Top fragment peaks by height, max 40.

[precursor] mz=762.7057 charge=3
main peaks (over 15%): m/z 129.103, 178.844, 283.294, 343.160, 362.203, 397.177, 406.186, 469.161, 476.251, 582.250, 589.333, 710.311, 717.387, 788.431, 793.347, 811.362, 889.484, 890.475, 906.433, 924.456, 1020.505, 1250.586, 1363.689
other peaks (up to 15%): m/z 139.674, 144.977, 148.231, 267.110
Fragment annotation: {"362.203": "y(3)", "476.251": "y(4)", "589.333": "y(5)", "717.387": "y(6)", "788.431": "y(7)", "889.484": "y(8)", "1020.505": "y(9)", "267.110": "b(2)", "469.161": "b(4)", "582.250": "b(5)", "710.311": "b(6)", "811.362": "b(7)", "406.186": "b(7)^2", "924.456": "b(8)", "129.103": "y(1)-18", "793.347": "b(7)-18", "397.177": "b(7)-18^2", "906.433": "b(8)-18", "343.160": "internal LND"}
Top candidate: HEDSLQTILNDMTAQLNSQK
Match probability: 0.99
Calculated mass: 2285.0958 Da
Bond coverage: 13 of 19
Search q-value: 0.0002
Precursor neutral mass: 2285.095 Da
Order taken from the database: H1-E2, D3-S4, L9-D11, S18-K20

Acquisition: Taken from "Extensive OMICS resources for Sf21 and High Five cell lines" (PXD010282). The study covers Spodoptera frugiperda and Trichoplusia ni. Conditions of this sample: strain: High Five; material: cells; extract: tryptic peptides, high pH reversed-phase prefractionated; method: MaxQuant Andromeda peak list, HCD FTMS. The protein sample was treated with trypsin for digestion. Charge deconvolution was applied to those fragments whose charge was readable.